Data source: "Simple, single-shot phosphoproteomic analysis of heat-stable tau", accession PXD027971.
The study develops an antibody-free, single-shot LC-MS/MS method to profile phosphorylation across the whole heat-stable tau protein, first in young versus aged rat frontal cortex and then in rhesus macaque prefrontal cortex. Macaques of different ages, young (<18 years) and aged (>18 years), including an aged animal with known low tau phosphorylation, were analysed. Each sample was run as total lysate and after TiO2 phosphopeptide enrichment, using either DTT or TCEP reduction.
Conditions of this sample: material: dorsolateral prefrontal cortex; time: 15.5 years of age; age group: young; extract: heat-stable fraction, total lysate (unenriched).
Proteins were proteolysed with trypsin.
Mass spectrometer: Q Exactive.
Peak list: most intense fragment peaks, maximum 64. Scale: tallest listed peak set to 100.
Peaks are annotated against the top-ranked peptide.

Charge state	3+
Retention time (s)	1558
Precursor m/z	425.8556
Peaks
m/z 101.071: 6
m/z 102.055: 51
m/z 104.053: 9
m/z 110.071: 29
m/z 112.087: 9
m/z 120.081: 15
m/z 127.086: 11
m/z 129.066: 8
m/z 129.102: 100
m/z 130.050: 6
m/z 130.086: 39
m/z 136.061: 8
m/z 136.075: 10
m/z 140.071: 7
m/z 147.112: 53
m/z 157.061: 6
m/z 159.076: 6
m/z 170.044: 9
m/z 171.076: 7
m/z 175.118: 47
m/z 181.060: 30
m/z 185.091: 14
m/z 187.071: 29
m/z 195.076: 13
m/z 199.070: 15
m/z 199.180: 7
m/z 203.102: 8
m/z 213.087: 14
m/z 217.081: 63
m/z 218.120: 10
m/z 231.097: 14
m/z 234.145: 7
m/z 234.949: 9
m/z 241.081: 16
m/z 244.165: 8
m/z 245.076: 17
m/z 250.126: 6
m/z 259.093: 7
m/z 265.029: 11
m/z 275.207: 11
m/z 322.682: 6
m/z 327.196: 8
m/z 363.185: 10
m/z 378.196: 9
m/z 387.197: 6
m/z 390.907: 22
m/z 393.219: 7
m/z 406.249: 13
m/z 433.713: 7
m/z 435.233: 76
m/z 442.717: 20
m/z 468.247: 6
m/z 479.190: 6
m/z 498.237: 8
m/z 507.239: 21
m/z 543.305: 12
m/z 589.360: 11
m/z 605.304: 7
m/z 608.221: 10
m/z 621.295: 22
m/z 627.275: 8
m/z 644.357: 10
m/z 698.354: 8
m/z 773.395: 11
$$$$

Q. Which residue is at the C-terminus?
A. Residue: lysine (K).

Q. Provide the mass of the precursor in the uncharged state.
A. From (m/z − 1.00728) × 3 we get 1274.545 Da.

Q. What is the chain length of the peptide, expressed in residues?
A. It contains 10 residues.

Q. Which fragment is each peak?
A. 147.11 (y1+ +K); 275.21 (y2+ +K); 406.25 (y3+ +M); 543.31 (y4+ +H); 644.36 (y5+ +T); 322.68 (y5++); 773.40 (y6+ +E); 387.20 (y6++); 245.08 (b2+ +DE); 129.10 (y1-H2O+); 130.09 (y1-NH3+); 378.20 (y6-H2O++); 442.72 (y7-H2O++); 507.24 (y8-H2O++); 217.08 (a2+); 102.06 (immonium E); 104.05 (immonium M); 110.07 (immonium H)

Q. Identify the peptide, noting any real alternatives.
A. DEEEETHMKK - 99%

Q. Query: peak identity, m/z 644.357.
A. Peak at m/z 644.357, assigned y5+: the last 5 residues (THMKK), charge 1+.

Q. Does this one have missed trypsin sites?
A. n = 1; after K9.

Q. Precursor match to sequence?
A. Computed m/z 425.8556, giving +0.1 ppm error.